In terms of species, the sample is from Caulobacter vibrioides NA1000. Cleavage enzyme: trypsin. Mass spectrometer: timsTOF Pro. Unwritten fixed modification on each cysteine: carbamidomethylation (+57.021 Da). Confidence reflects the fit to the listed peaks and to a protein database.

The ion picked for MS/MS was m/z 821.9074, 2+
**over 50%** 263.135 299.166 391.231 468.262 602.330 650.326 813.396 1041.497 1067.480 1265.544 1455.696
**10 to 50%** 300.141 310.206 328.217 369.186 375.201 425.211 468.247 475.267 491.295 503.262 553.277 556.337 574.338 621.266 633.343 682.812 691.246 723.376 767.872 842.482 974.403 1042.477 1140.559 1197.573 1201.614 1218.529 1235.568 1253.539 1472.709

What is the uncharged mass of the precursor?
1641.800 Da, obtained as 2 × (m/z − 1.00728).

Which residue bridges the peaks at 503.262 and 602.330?
Measured gap 99.068 versus residue mass 99.068: a match to valine (V).

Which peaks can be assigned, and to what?
263.135: y2; 391.231: y3; 650.326: y5; 813.396: y6; 1041.497: y8; 1140.559: y9; 1197.573: y10; 1472.709: y12; 299.166: b3; 503.262: b5; 602.330: b6; 1455.696: y12-NH3; 1235.568: b11-NH3; 475.267: a5; 574.338: a6; 375.201: internal VQF

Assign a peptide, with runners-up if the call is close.
AVQFGVNNYCVKPF
Match probability: 0.99
Other candidates: nothing close